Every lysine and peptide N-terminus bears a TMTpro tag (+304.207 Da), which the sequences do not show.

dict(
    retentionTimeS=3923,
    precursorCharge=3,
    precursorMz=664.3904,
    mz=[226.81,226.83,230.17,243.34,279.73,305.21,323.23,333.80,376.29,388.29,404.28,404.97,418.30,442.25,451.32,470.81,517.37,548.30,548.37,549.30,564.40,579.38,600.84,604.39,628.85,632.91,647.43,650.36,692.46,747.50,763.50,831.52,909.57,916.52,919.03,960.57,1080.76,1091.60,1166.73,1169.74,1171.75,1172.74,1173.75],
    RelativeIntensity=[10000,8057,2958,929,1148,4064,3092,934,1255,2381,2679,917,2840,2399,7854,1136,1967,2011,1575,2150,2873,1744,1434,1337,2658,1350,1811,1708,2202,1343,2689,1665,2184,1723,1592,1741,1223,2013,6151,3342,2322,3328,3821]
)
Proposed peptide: VISVQEMHAQIK
Certainty: almost certain, 99%
Theoretical neutral mass: 1990.1531 Da; Mass error: -1.9 ppm; Backbone bonds with an ion: 10 of 11; Order not fixed by the main ion series: V4-Q5
Ions assigned: 305.21 -> tag ion, 376.29 -> a1, 404.28 -> b1, 451.32 -> y1, 517.37 -> b2, 564.40 -> y2, 604.39 -> b3, 650.36 -> b9^2+, 692.46 -> y3, 763.50 -> y4, 831.52 -> b5, 960.57 -> b6, 1091.60 -> b7

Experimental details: Protease: trypsin. Instrument for these spectra: Orbitrap Fusion Lumos.